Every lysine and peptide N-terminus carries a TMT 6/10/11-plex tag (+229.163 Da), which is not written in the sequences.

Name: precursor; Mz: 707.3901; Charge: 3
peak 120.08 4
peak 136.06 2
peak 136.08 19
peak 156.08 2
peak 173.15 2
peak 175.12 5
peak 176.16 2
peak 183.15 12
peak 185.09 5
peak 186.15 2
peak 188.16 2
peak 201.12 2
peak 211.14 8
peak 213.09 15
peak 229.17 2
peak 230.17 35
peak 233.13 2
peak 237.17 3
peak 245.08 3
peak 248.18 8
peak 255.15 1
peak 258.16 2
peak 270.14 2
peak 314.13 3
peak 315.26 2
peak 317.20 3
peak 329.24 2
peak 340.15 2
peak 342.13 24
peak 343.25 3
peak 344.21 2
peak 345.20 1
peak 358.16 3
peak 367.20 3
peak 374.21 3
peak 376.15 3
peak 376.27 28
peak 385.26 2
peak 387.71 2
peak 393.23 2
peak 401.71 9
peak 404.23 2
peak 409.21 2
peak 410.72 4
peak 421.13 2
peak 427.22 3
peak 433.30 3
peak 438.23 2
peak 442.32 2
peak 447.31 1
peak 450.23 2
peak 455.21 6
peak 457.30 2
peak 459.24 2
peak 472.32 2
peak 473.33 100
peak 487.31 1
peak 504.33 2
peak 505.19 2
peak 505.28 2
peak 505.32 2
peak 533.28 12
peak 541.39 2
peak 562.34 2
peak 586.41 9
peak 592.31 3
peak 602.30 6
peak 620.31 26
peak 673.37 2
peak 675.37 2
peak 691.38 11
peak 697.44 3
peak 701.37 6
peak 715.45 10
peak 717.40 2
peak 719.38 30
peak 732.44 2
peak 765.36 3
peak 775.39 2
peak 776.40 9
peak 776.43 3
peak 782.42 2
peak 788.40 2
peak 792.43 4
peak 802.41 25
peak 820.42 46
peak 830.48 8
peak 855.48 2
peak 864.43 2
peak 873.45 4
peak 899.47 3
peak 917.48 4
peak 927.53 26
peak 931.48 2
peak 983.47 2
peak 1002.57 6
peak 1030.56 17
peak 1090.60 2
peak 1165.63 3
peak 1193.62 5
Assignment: SSESVTPIYPDELPK
Probability: 99%
PTMs: only the fixed ones; Formula: C90[13C]8H156N18[15N]2O31; Explained intensity: 79%; Bond coverage: 14 of 14; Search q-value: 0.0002; Protein match: Dimethyladenosine transferase 2, mitochondrial (mtTFB2, Q9VH38); Residues: 327-341
Annotation: 473.33 [y2], 820.42 [b6], 230.17 [whole tag], 719.38 [b5], 376.27 [y1], 620.31 [b4], 927.53 [y6], 802.41 [b6-H2O], 342.13 [int PDE], 136.08 [imm. Y], 1030.56 [b8], 213.09 [int PD], 183.15 [int PI-CO], 533.28 [b3], 691.38 [a5], 715.45 [y4], 586.41 [y3], 830.48 [y5], 211.14 [int PI], 1002.57 [a8], 701.37 [b5-H2O], 602.30 [b4-H2O], 455.21 [int PDEL], 185.09 [int PD-CO], 1193.62 [b9], 792.43 [a6], 917.48 [b7], 592.31 [a4], 899.47 [b7-H2O], 317.20 [b1], 245.08 [int DE], 237.17 [y2^2], 697.44 [y4-H2O], 358.16 [int DEL], 1165.63 [a9], 374.21 [int PIY], 376.15 [int YPD], 1090.60 [y7], 404.23 [b2], 340.15 [int DEL-H2O], 505.19 [int YPDE], 201.12 [int VT], 505.28 [a3]

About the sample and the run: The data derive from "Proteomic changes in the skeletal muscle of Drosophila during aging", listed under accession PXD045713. Species: Drosophila melanogaster. Recorded for this sample: run type: fraction series; strain: w1118; material: thorax (skeletal muscle), male; mixed conditions: age 1 week and 8 weeks; fraction: 8. Protein digestion was performed with trypsin. The instrument was Orbitrap Fusion, and the fragmentation method was HCD.